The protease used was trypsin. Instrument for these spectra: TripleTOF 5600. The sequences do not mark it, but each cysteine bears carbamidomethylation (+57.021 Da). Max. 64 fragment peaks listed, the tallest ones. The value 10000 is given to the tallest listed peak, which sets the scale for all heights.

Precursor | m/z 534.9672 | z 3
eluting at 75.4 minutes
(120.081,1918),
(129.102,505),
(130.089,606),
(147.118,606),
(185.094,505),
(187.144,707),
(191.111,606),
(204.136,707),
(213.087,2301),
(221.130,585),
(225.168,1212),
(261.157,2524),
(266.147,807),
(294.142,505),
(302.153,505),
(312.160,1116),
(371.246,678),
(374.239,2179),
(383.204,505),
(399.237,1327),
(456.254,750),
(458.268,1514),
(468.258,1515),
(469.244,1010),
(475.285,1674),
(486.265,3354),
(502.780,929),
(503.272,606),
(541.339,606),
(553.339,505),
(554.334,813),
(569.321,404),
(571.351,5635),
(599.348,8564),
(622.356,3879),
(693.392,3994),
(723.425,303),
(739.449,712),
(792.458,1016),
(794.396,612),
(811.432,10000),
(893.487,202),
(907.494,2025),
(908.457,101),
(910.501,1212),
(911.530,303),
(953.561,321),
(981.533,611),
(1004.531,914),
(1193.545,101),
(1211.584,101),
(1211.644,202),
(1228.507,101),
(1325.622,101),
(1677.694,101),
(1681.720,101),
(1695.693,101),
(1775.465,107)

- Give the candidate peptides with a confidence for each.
  RLESLPDVAFTIGGK
ID confidence: 0.99

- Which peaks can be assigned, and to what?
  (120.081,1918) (Imm-F),
(129.102,505) (y1-H2O),
(130.089,606) (unassigned),
(147.118,606) (unassigned),
(185.094,505) (internal-PD-CO),
(187.144,707) (unassigned),
(191.111,606) (unassigned),
(204.136,707) (y2),
(213.087,2301) (internal-PD),
(221.130,585) (unassigned),
(225.168,1212) (unassigned),
(261.157,2524) (y3),
(266.147,807) (unassigned),
(294.142,505) (unassigned),
(302.153,505) (unassigned),
(312.160,1116) (unassigned),
(371.246,678) (a3),
(374.239,2179) (y4),
(383.204,505) (unassigned),
(399.237,1327) (b3),
(456.254,750) (unassigned),
(458.268,1514) (y5-NH3),
(468.258,1515) (b4-H2O),
(469.244,1010) (b4-NH3),
(475.285,1674) (y5),
(486.265,3354) (b4),
(502.780,929) (y10 2+),
(503.272,606) (unassigned),
(541.339,606) (unassigned),
(553.339,505) (unassigned),
(554.334,813) (unassigned),
(569.321,404) (unassigned),
(571.351,5635) (unassigned),
(599.348,8564) (b5),
(622.356,3879) (y6),
(693.392,3994) (y7),
(723.425,303) (unassigned),
(739.449,712) (unassigned),
(792.458,1016) (y8),
(794.396,612) (b7-NH3),
(811.432,10000) (b7),
(893.487,202) (b8-NH3),
(907.494,2025) (y9),
(908.457,101) (unassigned),
(910.501,1212) (b8),
(911.530,303) (unassigned),
(953.561,321) (unassigned),
(981.533,611) (b9),
(1004.531,914) (y10),
(1193.545,101) (unassigned),
(1211.584,101) (unassigned),
(1211.644,202) (b11-H2O),
(1228.507,101) (unassigned),
(1325.622,101) (unassigned),
(1677.694,101) (unassigned),
(1681.720,101) (unassigned),
(1695.693,101) (unassigned),
(1775.465,107) (unassigned)

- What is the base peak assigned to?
  The ion observed at m/z 811.432 is b7. It represents the first 7 residues (RLESLPD), charge 1+.